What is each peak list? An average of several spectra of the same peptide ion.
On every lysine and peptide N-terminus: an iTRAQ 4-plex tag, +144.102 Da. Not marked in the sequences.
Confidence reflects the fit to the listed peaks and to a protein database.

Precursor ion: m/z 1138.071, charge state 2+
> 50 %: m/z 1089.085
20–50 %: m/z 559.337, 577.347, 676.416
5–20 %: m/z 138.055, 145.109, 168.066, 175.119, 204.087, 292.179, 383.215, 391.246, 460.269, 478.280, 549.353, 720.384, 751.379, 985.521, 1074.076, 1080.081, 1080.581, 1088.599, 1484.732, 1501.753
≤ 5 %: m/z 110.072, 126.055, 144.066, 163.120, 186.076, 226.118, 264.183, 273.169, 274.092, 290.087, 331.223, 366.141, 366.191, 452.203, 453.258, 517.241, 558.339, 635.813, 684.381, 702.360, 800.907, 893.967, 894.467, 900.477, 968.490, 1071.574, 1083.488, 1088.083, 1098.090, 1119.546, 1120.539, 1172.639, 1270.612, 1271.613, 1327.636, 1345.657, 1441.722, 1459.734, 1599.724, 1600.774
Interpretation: FVSVVPQYQPSVSSAGS[Phospho]RR (confidence 35%); FVSVVPQYQPSVSS[Phospho]AGSRR (confidence 25%); FVSVVPQYQPSVS[Phospho]SAGSRR (confidence 20%); FVSVVPQYQPS[Phospho]VSSAGSRR (confidence 20%)
Protein: Raftlin (Rftn1, Q6A0D4)
Position in protein: 158-176
Peak assignments under the best match: tag ion (145.109), y1 (175.119), int PQ (226.118), a1 (264.183), b1 (292.179), y2 (331.223), b2 (391.246), b3-H2O (460.269), b3 (478.280), int PQYQ (517.241), a4 (549.353), b4-H2O (559.337), b4 (577.347), b5 (676.416), y7-H3PO4 (702.360), y14-H3PO4^2 (751.379), y15-H3PO4^2 (800.907), y17-H3PO4^2 (893.967), y17-H3PO4^2 M+1 (894.467), y10-H3PO4 (985.521), y10 (1083.488), p-H3PO4^2 (1089.085), y14-H3PO4 (1501.753), y14 (1599.724)

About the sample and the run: The sample derives from Mus musculus. Fragmented using HCD.